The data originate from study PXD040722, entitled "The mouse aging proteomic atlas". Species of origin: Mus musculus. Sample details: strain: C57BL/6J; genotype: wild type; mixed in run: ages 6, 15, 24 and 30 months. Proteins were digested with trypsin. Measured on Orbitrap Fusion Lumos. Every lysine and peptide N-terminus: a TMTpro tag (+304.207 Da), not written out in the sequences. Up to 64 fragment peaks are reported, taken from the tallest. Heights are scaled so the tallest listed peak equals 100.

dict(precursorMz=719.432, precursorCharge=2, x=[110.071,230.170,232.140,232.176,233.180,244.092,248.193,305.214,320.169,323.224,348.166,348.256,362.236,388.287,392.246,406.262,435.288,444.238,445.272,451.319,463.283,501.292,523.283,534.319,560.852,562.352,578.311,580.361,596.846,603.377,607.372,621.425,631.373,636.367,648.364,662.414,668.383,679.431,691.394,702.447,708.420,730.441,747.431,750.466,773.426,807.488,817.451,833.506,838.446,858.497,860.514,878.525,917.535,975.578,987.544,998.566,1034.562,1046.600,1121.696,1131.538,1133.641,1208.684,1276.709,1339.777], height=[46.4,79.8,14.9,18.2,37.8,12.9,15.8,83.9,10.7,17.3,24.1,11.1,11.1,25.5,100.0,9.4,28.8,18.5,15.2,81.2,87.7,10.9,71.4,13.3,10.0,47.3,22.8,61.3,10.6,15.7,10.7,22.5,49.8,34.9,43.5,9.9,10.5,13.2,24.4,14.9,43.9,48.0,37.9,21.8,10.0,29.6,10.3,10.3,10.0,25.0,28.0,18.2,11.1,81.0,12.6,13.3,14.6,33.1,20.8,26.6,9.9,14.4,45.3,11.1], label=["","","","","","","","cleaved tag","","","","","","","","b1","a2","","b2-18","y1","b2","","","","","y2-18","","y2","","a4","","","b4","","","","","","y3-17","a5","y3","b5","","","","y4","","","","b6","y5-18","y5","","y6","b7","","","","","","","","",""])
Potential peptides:
* TGPAVQEK (low)
* TGPVAQEK (very low)
Measured neutral mass: 1436.849 Da